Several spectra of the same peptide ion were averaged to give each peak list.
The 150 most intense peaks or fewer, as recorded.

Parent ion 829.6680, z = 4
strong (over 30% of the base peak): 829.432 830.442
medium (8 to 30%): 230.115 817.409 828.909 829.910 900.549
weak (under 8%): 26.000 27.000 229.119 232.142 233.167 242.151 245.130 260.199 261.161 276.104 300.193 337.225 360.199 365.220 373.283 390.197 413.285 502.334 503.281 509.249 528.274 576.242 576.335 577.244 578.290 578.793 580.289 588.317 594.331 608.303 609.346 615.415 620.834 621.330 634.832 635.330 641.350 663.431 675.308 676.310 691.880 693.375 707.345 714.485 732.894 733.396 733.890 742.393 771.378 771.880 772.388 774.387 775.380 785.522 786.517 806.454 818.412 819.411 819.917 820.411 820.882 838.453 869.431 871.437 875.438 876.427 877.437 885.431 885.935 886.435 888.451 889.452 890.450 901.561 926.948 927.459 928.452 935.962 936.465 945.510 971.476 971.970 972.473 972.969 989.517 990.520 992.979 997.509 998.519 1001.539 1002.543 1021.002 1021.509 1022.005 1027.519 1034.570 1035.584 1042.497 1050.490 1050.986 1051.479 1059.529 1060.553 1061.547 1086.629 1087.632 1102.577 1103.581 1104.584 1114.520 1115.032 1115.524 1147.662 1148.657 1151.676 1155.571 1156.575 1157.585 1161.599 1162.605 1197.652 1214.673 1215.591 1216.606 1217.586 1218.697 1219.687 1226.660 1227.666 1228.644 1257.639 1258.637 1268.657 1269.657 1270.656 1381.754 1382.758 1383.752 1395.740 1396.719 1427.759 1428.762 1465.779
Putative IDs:
* SIVLLHPCCHNPTGADLTNDQWDAVIEILK [90%]
PTMs: none | Molecular formula: C146H231N39O45S2 | Calculated monoisotopic mass: 3314.6428 Da | Explained intensity: 14% | Protein match: Aromatic-amino-acid aminotransferase (tyrB, P04693) | Residues the ladder does not order: S1-V3, L5-H6, P7-N11, T13-D20, L29-K30
Explained peaks: int TGA (230.115), y2+ (260.199), b3+ (300.193), y3+ (373.283), b4+ (413.285), y4+ (502.334), y5+ (615.415), b6+ (663.431), y6+ (714.485), y7+ (785.522), y7+ M+1 (786.517), b16-H2O++ (820.882), y8+ (900.549), y8+ M+1 (901.561), y18-NH3++ (992.979), y18++ (1001.539), b20-H2O++ (1042.497), y9+ (1086.629), y9+ M+1 (1087.632), y10-NH3+ (1197.652), y10+ (1214.673), b11+ (1217.586)

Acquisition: Organism of origin: Escherichia coli. Fragmented using HCD.